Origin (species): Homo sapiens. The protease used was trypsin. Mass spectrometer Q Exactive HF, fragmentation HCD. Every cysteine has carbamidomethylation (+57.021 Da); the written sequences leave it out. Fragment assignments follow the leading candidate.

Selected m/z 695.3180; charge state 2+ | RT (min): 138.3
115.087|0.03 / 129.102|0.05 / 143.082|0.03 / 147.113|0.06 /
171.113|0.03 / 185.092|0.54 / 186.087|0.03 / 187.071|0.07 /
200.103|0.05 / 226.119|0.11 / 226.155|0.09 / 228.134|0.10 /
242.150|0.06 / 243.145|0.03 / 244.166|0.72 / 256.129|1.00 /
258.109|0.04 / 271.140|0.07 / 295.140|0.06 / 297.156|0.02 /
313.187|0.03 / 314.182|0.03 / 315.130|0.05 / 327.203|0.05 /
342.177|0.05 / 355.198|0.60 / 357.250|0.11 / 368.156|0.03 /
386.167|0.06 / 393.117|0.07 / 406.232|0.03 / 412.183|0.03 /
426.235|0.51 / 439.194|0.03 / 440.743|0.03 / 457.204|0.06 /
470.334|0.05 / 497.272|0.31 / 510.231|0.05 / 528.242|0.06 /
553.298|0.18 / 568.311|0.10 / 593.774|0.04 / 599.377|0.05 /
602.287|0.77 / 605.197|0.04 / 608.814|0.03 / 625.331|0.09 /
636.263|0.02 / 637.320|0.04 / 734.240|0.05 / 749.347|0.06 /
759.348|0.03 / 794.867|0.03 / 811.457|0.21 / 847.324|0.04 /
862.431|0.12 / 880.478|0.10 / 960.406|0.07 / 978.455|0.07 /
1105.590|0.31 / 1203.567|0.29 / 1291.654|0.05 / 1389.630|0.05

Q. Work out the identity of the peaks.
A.
147.113 → y1 +K
244.166 → y2 +P
357.250 → y3 +L
470.334 → y4 +L
599.377 → y5 +E
811.457 → y7 +PD
406.232 → y7^2
978.455 → y8 +S[Phospho]
1203.567 → y10 +PQ
602.287 → y10^2
187.071 → b2 +GE
412.183 → b4 +PQ
129.102 → y1-H2O
226.155 → y2-H2O
880.478 → y8-H3PO4
440.743 → y8-H3PO4^2
1105.590 → y10-H3PO4
553.298 → y10-H3PO4^2
593.774 → y10-NH3^2
256.129 → a3
1389.630 → parent
226.119 → internal-PQ
393.117 → internal-PQS[Phospho]
605.197 → internal-PQS[Phospho]PD
734.240 → internal-PQS[Phospho]PDE

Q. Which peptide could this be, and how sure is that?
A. GEPQS[Phospho]PDELLPK 99%

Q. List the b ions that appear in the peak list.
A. b2 and b4.

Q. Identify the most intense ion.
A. m/z 256.129 is due to a3, that is, the first 3 residues (GEP), charge 1+, minus CO.